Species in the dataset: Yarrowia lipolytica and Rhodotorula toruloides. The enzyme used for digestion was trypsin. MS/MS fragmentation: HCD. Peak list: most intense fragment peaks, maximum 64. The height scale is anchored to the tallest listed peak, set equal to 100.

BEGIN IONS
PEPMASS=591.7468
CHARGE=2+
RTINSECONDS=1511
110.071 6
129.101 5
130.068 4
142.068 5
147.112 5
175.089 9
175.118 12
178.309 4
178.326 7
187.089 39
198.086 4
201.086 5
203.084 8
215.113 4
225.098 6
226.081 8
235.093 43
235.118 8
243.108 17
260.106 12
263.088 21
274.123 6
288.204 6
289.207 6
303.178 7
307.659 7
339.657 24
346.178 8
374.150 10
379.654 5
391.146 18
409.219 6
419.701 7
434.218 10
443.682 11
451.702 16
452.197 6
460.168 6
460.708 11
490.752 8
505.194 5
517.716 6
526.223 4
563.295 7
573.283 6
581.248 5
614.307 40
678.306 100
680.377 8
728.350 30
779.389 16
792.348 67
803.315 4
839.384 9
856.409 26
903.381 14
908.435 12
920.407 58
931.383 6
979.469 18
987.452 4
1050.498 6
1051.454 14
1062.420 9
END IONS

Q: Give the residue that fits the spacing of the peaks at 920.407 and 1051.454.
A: Measured gap 131.047 versus residue mass 131.040: a match to methionine (M).

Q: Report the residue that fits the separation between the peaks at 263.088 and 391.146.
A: Gap 128.058: glutamine (Q), residue mass 128.059.

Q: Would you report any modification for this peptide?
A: Yes. Present: oxidation on M6.

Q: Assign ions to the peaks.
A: 175.118 is y1, 303.178 is y2, 434.218 is y3, 581.248 is y4, 678.306 is y5, 339.657 is y5++, 792.348 is y6, 920.407 is y7, 460.708 is y7++, 1051.454 is y8, 526.223 is y8++, 263.088 is b2, 391.146 is b3, 505.194 is b4, 614.307 is y5-CH4SO, 307.659 is y5-CH4SO++, 728.350 is y6-CH4SO, 856.409 is y7-CH4SO, 903.381 is y7-NH3, 452.197 is y7-NH3++, 987.452 is y8-CH4SO, 517.716 is y8-NH3++, 235.093 is a2, 215.113 is QN-CO internal, 243.108 is QN internal, 260.106 is MQ internal, 374.150 is MQN internal

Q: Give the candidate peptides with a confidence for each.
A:
1. MMQNPM(ox)MQR	strong
2. MMQNPMM(ox)QR	very weak

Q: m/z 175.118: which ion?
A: The ion at m/z 175.118 is y1, corresponding to the last residue (R), charge 1+.

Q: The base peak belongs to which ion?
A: The peak at m/z 678.306 comes from y5, that is, the last 5 residues (PMMQR), charge 1+.

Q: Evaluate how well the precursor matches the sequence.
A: Error -2.0 ppm vs. calculated m/z 591.7480.